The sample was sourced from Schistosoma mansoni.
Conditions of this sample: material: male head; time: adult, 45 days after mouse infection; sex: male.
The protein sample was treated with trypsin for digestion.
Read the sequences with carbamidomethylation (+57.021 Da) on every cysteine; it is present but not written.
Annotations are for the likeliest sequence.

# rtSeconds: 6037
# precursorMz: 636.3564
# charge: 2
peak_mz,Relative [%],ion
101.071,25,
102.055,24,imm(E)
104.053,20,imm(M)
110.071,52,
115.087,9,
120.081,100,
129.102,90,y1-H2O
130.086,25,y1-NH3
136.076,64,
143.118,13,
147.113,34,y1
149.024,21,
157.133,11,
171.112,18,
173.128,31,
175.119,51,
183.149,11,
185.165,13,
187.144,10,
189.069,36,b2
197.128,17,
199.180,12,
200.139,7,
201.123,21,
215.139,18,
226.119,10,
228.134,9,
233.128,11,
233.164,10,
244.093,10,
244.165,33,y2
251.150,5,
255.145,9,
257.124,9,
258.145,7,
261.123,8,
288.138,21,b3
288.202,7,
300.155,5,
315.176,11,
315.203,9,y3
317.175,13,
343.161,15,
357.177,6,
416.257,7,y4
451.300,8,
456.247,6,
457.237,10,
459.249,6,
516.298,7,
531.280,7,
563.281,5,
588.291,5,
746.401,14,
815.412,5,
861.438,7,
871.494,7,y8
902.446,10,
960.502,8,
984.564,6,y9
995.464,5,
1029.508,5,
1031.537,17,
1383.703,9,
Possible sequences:
- MGVLNEVITAPK | 0.99
PTMs: none
Molecular formula: C56H98N14O17S
Theoretical neutral mass: 1270.6955 Da
Mass error: +2.2 ppm
Intensity explained: 28%
Bonds covered: 7 of 11
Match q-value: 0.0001
From protein: Eukaryotic translation initiation factor 3 subunit M (A0A5K4F9L7)
Residues: 141-152
Protein's organism: Schistosoma mansoni
Neutral mass: 1270.698 Da
Order not fixed by the main ion series: M1-G2, N5-I8